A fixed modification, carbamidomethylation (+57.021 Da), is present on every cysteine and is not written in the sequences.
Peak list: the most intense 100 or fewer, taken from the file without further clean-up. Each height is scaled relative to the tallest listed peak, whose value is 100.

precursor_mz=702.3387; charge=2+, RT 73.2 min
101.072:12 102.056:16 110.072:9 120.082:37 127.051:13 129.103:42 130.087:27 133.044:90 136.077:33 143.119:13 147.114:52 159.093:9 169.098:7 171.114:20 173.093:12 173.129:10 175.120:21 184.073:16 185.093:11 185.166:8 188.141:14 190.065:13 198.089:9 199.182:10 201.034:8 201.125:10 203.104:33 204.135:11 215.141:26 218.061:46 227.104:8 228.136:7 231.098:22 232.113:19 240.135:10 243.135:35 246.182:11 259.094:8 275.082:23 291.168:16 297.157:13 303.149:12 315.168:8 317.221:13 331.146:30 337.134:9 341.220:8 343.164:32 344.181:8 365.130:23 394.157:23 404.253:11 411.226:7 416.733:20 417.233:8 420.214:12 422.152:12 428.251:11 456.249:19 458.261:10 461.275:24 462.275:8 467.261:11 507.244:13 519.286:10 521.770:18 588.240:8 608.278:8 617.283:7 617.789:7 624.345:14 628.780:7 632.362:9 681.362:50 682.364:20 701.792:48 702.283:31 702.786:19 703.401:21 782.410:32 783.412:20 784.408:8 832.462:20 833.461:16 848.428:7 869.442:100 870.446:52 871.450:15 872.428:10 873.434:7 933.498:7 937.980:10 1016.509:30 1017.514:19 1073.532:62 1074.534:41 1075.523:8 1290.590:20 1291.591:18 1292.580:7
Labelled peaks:
869.442 → y9
133.044 → C(cam) immonium
1073.532 → y11
147.114 → y1
870.446 → y9+i
681.362 → y7
129.103 → y1-18
1074.534 → y11+i
120.082 → F immonium
136.077 → Y immonium
782.410 → y8
1016.509 → y10
331.146 → b3
130.087 → y1-17
461.275 → y5
275.082 → int GCG
365.130 → int CGF
783.412 → y8+i
682.364 → y7+i
171.114 → b2
1290.590 → y13
1017.514 → y10+i
1291.591 → y13+i
871.450 → y9+2i
624.345 → y6
143.119 → a2
317.221 → y3
422.152 → int GCGF
303.149 → a3
404.253 → y4
246.182 → y2
462.275 → y5+i
608.278 → y12-18^2
315.168 → int GSAV
617.789 → y12^2+i
617.283 → y12^2
Possible peptides: {"IGCGFSTGYGSAVK": "very high, 99%"}
Mods: only the fixed ones | Elemental formula: C61H94N16O20S | Precursor mass error: +5.5 ppm | Share of listed intensity explained: 52% | Backbone bonds with an ion: 13 of 13 | Protein: Alcohol dehydrogenase 1C (ADH1C, P00326) | Protein positions: 173-186 | Species: Homo sapiens

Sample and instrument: The sample under study is from Homo sapiens. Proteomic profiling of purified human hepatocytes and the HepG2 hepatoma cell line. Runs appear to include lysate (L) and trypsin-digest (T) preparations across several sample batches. Experimental condition: method: Q Exactive, LC-MS/MS. Fragmentation was done with HCD.